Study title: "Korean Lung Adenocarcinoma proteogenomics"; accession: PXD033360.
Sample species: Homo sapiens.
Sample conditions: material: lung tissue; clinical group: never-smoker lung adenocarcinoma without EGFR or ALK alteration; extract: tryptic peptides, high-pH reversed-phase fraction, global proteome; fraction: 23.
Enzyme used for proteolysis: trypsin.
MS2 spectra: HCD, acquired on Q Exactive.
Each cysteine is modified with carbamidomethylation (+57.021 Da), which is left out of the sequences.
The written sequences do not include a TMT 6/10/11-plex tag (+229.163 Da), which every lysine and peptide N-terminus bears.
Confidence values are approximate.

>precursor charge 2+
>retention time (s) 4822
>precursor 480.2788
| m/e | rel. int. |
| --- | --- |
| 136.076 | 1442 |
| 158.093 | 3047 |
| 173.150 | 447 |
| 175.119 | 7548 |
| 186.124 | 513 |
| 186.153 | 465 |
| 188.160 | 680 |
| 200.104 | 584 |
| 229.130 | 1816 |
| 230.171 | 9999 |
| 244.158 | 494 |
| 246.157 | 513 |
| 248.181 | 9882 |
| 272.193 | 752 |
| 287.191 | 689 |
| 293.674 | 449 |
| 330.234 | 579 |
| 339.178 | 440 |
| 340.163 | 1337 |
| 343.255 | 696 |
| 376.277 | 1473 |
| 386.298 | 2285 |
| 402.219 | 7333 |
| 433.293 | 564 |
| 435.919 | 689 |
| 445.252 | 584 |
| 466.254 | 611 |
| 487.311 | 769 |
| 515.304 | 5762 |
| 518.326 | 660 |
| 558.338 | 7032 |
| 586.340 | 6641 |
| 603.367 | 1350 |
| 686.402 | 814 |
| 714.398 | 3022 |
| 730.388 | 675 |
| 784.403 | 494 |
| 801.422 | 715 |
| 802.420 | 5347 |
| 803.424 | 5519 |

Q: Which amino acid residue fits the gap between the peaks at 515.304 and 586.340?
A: Difference 71.036, in line with alanine (A) (residue mass 71.037).

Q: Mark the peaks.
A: 175.119 y1 +R, 246.157 y2 +A, 445.252 y4 +AQ, 558.338 y5 +I, 287.191 b1 +G, 402.219 b2 +D, 515.304 b3 +I, 586.340 b4 +A, 714.398 b5 +Q, 158.093 y1-NH3, 229.130 y2-NH3, 487.311 a3, 686.402 a5, 200.104 AQ internal, 230.171 intact tag

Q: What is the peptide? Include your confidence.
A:
#1 GDIAQAR 0.98

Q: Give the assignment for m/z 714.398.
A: The peak at m/z 714.398 is the ion b5, which here means the first 5 residues (GDIAQ), charge 1+.